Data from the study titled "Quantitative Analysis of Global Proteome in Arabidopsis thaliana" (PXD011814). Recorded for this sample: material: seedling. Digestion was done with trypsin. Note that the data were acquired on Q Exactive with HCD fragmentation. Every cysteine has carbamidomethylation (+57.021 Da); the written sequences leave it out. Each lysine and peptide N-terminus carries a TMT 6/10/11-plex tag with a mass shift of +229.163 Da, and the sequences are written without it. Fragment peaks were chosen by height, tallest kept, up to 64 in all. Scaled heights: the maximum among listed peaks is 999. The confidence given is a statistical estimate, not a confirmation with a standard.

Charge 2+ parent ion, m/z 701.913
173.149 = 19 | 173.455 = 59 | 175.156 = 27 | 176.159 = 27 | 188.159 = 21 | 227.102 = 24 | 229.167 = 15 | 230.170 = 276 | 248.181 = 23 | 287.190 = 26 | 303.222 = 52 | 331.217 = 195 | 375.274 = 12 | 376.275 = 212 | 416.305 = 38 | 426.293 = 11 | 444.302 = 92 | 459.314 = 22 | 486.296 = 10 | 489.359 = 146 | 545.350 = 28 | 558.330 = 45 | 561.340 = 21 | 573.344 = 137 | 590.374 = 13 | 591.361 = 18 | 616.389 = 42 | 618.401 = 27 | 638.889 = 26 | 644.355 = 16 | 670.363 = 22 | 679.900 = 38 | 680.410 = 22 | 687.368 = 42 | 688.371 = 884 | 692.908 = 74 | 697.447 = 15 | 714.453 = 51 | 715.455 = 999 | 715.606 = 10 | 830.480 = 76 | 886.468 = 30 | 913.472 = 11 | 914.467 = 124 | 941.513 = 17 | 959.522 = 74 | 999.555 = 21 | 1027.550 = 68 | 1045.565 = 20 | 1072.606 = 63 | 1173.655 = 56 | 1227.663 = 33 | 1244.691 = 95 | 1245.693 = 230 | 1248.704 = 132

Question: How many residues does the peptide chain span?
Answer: Number of residues: 8.

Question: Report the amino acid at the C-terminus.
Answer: Lysine, i.e. K.

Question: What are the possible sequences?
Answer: TIEDPEIK
Confidence in the match: confident
Other possibilities: n/a

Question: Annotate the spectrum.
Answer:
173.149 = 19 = ? | 173.455 = 59 = ? | 175.156 = 27 = ? | 176.159 = 27 = ? | 188.159 = 21 = ? | 227.102 = 24 = int(PE) | 229.167 = 15 = ? | 230.170 = 276 = cleaved tag | 248.181 = 23 = ? | 287.190 = 26 = ? | 303.222 = 52 = a1 | 331.217 = 195 = b1 | 375.274 = 12 = ? | 376.275 = 212 = y1 | 416.305 = 38 = a2 | 426.293 = 11 = b2-H2O | 444.302 = 92 = b2 | 459.314 = 22 = ? | 486.296 = 10 = ? | 489.359 = 146 = y2 | 545.350 = 28 = a3 | 558.330 = 45 = ? | 561.340 = 21 = ? | 573.344 = 137 = b3 | 590.374 = 13 = ? | 591.361 = 18 = ? | 616.389 = 42 = ? | 618.401 = 27 = y3 | 638.889 = 26 = ? | 644.355 = 16 = ? | 670.363 = 22 = b4-H2O | 679.900 = 38 = ? | 680.410 = 22 = ? | 687.368 = 42 = ? | 688.371 = 884 = b4 | 692.908 = 74 = prec-H2O 2+ | 697.447 = 15 = y4-H2O | 714.453 = 51 = ? | 715.455 = 999 = y4 | 715.606 = 10 = ? | 830.480 = 76 = y5 | 886.468 = 30 = a6 | 913.472 = 11 = ? | 914.467 = 124 = b6 | 941.513 = 17 = y6-H2O | 959.522 = 74 = y6 | 999.555 = 21 = a7 | 1027.550 = 68 = b7 | 1045.565 = 20 = ? | 1072.606 = 63 = y7 | 1173.655 = 56 = ? | 1227.663 = 33 = ? | 1244.691 = 95 = ? | 1245.693 = 230 = ? | 1248.704 = 132 = ?

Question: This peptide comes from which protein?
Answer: ERBB-3 BINDING PROTEIN 1 (EBP1, Q96327), residues 342 to 349.

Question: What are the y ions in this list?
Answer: y1, y2, y3, y4, y5, y6 and y7.

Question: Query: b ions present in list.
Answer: b1, b2, b3, b4, b6 and b7.